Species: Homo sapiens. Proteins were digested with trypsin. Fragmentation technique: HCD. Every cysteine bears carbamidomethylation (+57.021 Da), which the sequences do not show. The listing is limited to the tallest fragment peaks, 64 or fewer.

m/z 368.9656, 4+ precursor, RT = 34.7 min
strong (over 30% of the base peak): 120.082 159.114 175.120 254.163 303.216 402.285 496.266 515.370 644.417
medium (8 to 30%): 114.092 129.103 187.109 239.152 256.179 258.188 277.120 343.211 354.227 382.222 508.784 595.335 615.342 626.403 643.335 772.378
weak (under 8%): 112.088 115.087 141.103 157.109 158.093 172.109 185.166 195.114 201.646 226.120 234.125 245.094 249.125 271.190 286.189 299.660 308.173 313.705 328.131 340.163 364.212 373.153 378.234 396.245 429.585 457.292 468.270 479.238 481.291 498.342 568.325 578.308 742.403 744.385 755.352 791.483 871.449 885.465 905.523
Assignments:
m/z 175.120: y1
m/z 303.216: y2
m/z 402.285: y3
m/z 201.646: y3 2+
m/z 515.370: y4
m/z 258.188: y4 2+
m/z 644.417: y5
m/z 791.483: y6
m/z 396.245: y6 2+
m/z 905.523: y7
m/z 429.585: y10 3+
m/z 187.109: b2
m/z 343.211: b3
m/z 172.109: b3 2+
m/z 568.325: b5
m/z 157.109: y1-H2O
m/z 158.093: y1-NH3
m/z 286.189: y2-NH3
m/z 498.342: y4-NH3
m/z 626.403: y5-H2O
m/z 313.705: y5-H2O 2+
m/z 508.784: y8-NH3 2+
m/z 159.114: a2
m/z 226.120: PQ internal
m/z 249.125: FE-CO internal
m/z 254.163: RP internal
m/z 256.179: VR internal
m/z 277.120: FE internal
m/z 340.163: PQN internal
m/z 382.222: RPQ internal
m/z 481.291: VRPQ internal
m/z 496.266: RPQN internal
m/z 112.088: imm R-NH3
m/z 120.082: imm F
Suggested sequence: SVRPQNFELVKR [confident]
Formula: C65H109N21O18; Precursor mass error: +5.0 ppm; Matched intensity: 77%; Organism: Homo sapiens; Observed mass: 1471.833 Da; Residues whose order the peaks leave open: S1-V2, P4-Q5